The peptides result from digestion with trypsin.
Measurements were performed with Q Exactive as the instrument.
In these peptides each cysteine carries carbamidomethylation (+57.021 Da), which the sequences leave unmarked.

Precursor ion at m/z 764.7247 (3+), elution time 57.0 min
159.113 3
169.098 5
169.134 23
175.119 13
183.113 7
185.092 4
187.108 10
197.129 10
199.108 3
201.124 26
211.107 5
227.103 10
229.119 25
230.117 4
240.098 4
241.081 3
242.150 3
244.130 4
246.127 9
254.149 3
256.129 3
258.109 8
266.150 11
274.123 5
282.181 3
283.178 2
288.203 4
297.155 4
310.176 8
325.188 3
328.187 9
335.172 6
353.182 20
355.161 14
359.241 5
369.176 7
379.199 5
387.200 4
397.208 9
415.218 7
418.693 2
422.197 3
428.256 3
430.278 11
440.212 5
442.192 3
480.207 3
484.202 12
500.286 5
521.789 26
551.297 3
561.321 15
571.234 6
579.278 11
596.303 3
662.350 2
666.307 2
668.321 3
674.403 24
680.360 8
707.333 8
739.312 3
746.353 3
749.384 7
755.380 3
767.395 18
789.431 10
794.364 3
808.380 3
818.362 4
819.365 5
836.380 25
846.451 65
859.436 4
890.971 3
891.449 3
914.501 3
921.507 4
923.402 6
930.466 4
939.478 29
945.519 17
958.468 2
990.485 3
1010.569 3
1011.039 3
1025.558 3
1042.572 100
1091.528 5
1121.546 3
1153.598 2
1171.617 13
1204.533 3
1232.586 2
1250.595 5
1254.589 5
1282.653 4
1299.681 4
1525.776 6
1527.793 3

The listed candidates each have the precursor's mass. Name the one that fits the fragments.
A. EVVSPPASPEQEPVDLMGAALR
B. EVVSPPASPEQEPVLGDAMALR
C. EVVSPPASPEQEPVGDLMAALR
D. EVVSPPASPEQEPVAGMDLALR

Candidate C.

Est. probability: 99%
Identified fragments:
- 159.11: VS-CO internal
- 169.10: PA internal
- 169.13: PV-CO internal
- 175.12: y1
- 185.09: SP internal
- 187.11: VS internal
- 197.13: PV internal
- 199.11: PE-CO internal
- 201.12: a2
- 211.11: b2-H2O
- 227.10: PE internal
- 229.12: b2
- 240.10: EQ-H2O internal
- 254.15: PVG internal
- 256.13: PAS internal
- 258.11: EQ internal
- 266.15: PPA internal
- 274.12: MAA internal
- 288.20: y2
- 310.18: b3-H2O
- 328.19: b3
- 353.18: SPPA internal
- 355.16: PEQ internal
- 359.24: y3
- 369.18: PVGD internal
- 397.21: b4-H2O
- 415.22: b4
- 430.28: y4
- 442.19: SPEQ internal
- 484.20: PEQE internal
- 521.79: y10++
- 561.32: y5
- 579.28: PPASPE internal
- 662.35: b7-H2O
- 674.40: y6
- 680.36: b7
- 749.38: b8-H2O
- 767.40: b8
- 789.43: y7
- 846.45: y8
- 930.47: y18-H2O++
- 939.48: y18++
- 945.52: y9
- 1042.57: y10
- 1121.55: b11
- 1153.60: y11-H2O
- 1171.62: y11
- 1232.59: b12-H2O
- 1250.60: b12
- 1282.65: y12-NH3
- 1299.68: y12
- 1525.78: y14